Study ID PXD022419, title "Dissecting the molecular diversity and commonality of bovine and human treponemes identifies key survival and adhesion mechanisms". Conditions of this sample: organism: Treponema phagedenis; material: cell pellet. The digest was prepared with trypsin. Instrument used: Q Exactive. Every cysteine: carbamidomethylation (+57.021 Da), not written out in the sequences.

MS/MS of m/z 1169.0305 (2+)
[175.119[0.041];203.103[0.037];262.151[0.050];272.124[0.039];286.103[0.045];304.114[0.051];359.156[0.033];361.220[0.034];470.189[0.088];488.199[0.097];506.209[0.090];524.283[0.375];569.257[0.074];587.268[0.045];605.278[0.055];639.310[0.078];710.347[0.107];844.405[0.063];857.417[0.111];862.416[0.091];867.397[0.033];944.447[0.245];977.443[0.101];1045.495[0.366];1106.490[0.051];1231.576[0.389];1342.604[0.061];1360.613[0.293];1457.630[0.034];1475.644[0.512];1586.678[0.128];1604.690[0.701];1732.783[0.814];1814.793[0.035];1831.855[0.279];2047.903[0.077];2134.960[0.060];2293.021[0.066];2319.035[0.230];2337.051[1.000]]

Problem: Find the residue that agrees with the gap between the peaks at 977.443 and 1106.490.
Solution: The step is 129.047; glutamate (E) has residue mass 129.043 and matches it.

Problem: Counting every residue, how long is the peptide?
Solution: Length: 20 residues.

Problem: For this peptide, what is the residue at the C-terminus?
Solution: Arginine, written R.

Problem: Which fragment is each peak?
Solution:
175.12  y1
203.10  b2
262.15  y2
272.12  b3-H2O
286.10  internal SSE-H2O
304.11  internal SSE
359.16  b4-H2O
361.22  y3
488.20  b5-H2O
506.21  b5
524.28  y4
587.27  b6-H2O
605.28  b6
639.31  y5
710.35  y6
844.41  b8-H2O
857.42  y7
862.42  b8
944.45  y8
977.44  b9
1045.50  y9
1106.49  b10
1231.58  y10
1342.60  y11-H2O
1360.61  y11
1457.63  y12-H2O
1475.64  y12
1586.68  y13-H2O
1604.69  y13
1732.78  y14
1831.86  y15
2134.96  y18
2337.05  parent

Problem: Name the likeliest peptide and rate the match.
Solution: TTSSEVKEDEWTSFADYVSR
Reliability: 99%

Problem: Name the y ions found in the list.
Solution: y1, y2, y3, y4, y5, y6, y7, y8, y9, y10, y11, y12, y13, y14, y15 and y18.

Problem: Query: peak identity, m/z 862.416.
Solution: The peak at m/z 862.416 is assigned to b8, which represents the first 8 residues (TTSSEVKE), charge 1+.

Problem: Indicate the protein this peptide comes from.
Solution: Chaperone protein HtpG (htpG, S6A2X0, Treponema pedis), residues 407 to 426; the same sequence is also encoded elsewhere (other genes: 1).